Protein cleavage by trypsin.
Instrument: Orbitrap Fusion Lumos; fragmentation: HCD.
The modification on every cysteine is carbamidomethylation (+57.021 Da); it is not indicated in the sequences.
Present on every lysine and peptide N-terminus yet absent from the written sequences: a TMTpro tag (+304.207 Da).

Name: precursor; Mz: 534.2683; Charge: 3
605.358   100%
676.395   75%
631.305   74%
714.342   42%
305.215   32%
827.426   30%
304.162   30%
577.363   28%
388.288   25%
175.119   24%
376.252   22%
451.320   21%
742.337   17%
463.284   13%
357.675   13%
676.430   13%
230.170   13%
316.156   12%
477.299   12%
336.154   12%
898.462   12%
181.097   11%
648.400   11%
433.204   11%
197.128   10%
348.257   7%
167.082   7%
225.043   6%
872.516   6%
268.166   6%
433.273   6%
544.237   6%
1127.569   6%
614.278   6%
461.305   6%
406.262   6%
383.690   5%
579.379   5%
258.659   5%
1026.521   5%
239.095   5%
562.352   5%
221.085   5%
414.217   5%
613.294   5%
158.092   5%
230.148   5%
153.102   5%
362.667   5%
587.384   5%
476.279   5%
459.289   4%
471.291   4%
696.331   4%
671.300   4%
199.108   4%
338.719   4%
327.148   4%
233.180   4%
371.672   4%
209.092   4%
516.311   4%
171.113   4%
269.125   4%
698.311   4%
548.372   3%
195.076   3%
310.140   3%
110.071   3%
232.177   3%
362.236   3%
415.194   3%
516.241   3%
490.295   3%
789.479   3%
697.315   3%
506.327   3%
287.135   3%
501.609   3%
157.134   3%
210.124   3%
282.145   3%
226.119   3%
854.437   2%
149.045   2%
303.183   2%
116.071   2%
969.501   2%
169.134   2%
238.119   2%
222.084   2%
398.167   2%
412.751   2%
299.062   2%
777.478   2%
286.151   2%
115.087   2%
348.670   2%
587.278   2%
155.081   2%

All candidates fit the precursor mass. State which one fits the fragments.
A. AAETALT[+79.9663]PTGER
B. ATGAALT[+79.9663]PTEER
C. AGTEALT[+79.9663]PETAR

Best fit: B
Ion types: b and y; matched: 4 for A, 10 for B and 3 for C.

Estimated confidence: 99%
Interpreted peaks: y1-NH3+ = 158.092, internal-PT-CO = 171.113, y1+ = 175.119, internal-PT-H2O = 181.097, internal-PT = 199.108, y2-H2O+ = 286.151, y2-NH3+ = 287.135, y2+ = 304.162, whole tag = 305.215, y5++ = 316.156, a1+ = 348.257, y6-H3PO4++ = 357.675, b1+ = 376.252, y7-H3PO4++ = 414.217, y3-H2O+ = 415.194, y3+ = 433.204, b2-H2O+ = 459.289, b2+ = 477.299, p-H3PO4+++ = 501.609, a3+ = 506.327, y4-H2O+ = 516.241, b3-H2O+ = 516.311, a4+ = 577.363, b4+ = 605.358, y5-H2O+ = 613.294, y5-NH3+ = 614.278, y5+ = 631.305, a5+ = 648.400, b5+ = 676.395, y6-H3PO4+ = 714.342, b6+ = 789.479, y7-H3PO4+ = 827.426, b7-H3PO4+ = 872.516, y8-H3PO4+ = 898.462, y9-H3PO4+ = 969.501, y10-H3PO4+ = 1026.521, y11-H3PO4+ = 1127.569